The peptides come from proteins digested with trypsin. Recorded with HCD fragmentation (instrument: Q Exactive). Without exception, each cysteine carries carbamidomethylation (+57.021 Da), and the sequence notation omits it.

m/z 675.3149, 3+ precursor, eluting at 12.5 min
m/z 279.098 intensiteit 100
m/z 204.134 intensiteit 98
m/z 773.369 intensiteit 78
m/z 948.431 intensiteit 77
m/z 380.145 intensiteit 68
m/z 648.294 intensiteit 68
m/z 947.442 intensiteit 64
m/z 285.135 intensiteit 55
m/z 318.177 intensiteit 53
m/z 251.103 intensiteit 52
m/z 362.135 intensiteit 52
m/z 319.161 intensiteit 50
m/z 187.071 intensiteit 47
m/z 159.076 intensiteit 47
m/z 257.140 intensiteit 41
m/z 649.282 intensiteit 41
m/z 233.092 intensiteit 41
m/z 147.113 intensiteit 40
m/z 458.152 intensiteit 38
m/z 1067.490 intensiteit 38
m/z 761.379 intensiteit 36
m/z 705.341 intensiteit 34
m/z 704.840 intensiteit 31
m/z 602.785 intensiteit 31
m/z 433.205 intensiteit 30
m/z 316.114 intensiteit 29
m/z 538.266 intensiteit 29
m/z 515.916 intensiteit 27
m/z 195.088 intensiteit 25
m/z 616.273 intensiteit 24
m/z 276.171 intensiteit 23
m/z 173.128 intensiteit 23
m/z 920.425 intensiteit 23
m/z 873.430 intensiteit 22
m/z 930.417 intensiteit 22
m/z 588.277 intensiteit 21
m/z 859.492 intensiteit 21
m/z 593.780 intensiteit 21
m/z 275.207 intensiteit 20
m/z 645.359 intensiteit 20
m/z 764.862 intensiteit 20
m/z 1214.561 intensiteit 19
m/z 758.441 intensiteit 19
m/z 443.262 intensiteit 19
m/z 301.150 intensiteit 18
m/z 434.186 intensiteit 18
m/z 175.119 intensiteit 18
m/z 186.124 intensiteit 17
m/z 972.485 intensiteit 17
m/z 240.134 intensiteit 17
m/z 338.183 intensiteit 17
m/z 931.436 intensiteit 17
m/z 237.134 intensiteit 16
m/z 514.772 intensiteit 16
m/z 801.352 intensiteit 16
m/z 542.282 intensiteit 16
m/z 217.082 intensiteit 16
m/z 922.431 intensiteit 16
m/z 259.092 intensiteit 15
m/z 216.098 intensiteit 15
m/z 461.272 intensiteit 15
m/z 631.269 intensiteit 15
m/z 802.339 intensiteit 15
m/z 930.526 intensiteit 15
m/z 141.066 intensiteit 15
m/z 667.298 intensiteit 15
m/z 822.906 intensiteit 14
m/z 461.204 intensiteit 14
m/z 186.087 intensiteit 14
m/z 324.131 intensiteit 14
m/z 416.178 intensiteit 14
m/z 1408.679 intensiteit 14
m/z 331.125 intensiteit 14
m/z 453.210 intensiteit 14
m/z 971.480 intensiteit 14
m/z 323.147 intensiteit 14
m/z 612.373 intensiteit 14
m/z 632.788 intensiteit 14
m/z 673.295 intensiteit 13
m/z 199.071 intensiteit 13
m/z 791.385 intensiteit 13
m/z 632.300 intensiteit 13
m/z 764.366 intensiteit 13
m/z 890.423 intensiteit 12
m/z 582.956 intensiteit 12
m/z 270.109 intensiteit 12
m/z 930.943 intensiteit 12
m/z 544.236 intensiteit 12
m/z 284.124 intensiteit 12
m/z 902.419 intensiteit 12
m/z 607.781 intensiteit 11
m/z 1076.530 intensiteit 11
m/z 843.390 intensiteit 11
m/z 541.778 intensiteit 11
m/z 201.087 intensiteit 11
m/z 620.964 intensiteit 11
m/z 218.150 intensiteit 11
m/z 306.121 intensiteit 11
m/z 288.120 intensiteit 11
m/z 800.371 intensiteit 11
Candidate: YDTVHGQ(deam)FKGEISQDNGK, probability 75%
Precursor neutral mass: 2022.923 Da
Fragment matches:
  147.11 y_1+
  159.08 internal GQ(deam)-CO
  186.12 y_2-H2O+
  187.07 internal GQ(deam)
  195.09 internal HG
  199.07 internal DT-H2O
  204.13 y_2+
  216.10 internal SQ
  217.08 internal DT
  237.13 internal VH
  251.10 a_2+
  276.17 internal FK
  279.10 b_2+
  301.15 y_3-NH3+
  318.18 y_3+
  324.13 internal HGQ(deam)
  331.13 internal SQD
  338.18 internal TVH
  362.14 b_3-H2O+
  380.15 b_3+
  416.18 y_4-NH3+
  433.21 y_4+
  453.21 internal DTVH
  461.20 b_4-H2O+
  544.24 y_5-NH3+
  588.28 a_5+
  616.27 b_5+
  620.96 y_17+++
  631.27 y_6-NH3+
  648.29 y_6+
  673.30 b_6+
  704.84 y_13++
  705.34 y_13++ isotope
  761.38 y_7+
  764.37 y_14-H2O++
  764.86 y_14-NH3++
  773.37 y_14++
  802.34 b_7+
  822.91 y_15++
  873.43 y_16++
  890.42 y_8+
  922.43 y_17-NH3++
  930.42 y_9-NH3+
  930.94 y_17++
  931.44 y_17++ isotope
  947.44 y_9+
  1408.68 y_13+